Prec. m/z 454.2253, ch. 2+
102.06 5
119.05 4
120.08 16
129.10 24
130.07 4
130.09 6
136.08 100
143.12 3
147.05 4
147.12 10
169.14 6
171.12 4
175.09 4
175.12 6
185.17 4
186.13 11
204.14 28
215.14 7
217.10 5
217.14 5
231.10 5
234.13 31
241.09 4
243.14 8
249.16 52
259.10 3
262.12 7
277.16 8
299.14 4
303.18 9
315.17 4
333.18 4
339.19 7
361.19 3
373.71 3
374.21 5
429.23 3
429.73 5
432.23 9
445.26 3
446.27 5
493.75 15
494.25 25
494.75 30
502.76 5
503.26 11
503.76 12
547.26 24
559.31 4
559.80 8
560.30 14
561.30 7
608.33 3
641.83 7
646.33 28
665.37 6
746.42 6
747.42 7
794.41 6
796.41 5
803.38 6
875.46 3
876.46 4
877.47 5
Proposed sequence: NFVDEQR
Match probability: 0.99
Alternatives: none
Modified residues: none; Formula: C38H58N12O14; Theoretical neutral mass: 906.4195 Da; Precursor error: +18.2 ppm; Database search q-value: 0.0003; Residues the ladder does not order: N1-F2
Explained peaks: 234.13 a2 | 646.33 y5 | 547.26 y4 | 120.08 F immonium | 432.23 y3 | 303.18 y2 | 262.12 b2 | 175.12 y1 | 102.06 E immonium | 361.19 b3

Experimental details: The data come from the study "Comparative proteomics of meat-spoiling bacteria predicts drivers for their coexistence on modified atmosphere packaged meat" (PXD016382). Sample details: material: bacterial cells; medium: meat simulation medium; time: exponential growth phase. Digest: trypsin. For these measurements the instrument was Q Exactive HF-X and fragmentation was done by HCD.